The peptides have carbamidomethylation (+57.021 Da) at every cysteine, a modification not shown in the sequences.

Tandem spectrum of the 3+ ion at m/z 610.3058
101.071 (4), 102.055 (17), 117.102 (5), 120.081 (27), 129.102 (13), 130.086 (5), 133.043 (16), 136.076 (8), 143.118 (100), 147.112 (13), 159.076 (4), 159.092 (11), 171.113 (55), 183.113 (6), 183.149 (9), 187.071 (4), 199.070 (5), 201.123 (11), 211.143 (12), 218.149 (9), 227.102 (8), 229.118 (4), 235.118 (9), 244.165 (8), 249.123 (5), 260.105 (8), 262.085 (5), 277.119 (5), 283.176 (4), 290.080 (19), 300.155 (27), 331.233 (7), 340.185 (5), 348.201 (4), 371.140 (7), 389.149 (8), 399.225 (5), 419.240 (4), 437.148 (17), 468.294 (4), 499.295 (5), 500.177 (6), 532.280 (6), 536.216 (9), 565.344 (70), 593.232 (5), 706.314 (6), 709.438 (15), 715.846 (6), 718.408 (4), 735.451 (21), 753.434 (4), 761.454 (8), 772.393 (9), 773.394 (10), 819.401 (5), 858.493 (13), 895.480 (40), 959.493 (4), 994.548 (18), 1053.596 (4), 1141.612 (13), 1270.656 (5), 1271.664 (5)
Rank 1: GLEVCEFVCGIPHLAK
How sure: very high, 99%
Modifications: only the fixed ones | Elemental formula: C81H129N21O23S2 | Monoisotopic mass: 1827.9012 Da | Precursor error: -3.1 ppm | Explained intensity: 78% | Backbone bonds with an ion: 13 of 15 | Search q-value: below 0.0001 | Neutral mass: 1827.896 Da | Residues the ladder does not order: G1-L2, G10-I11
Assigned peaks: y(1) (147.112); y(2) (218.149); y(3) (331.233); y(4) (468.294); y(5) (565.344); y(5)++ (283.176); y(7) (735.451); y(8) (895.480); y(9) (994.548); y(10) (1141.612); y(11) (1270.656); y(12)++ (715.846); b(2) (171.113); b(3) (300.155); b(4) (399.225); y(1)-H2O (129.102); y(1)-NH3 (130.086); y(2)-NH3 (201.123); a(2) (143.118); internal IP-CO (183.149); internal IP (211.143); internal EV (229.118); internal PH (235.118); internal EF-CO (249.123); internal VC (260.105); internal CE-CO (262.085); internal EF (277.119); internal CE (290.080); internal IPH (348.201); internal EVC-H2O (371.140); internal EVC (389.149); internal PHLA (419.240); internal CEF (437.148); internal VCEF (536.216); Imm-E (102.055); Imm-F (120.081); Imm-C(cam) (133.043)
Further peaks fit a co-eluting peptide: NPDEHIILPEIISKEPLGPAVR, 4+, precursor 610.09. Ions: y(5) (499.295); b(5) (593.232); b(6) (706.314); y(7) (709.438); b(7) (819.401); y(10) (1053.596); b(11) (1271.664)

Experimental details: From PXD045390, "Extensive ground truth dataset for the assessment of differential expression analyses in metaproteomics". Cleaved with trypsin. The fragmentation method was HCD, and the measurements were made on Orbitrap Exploris 480.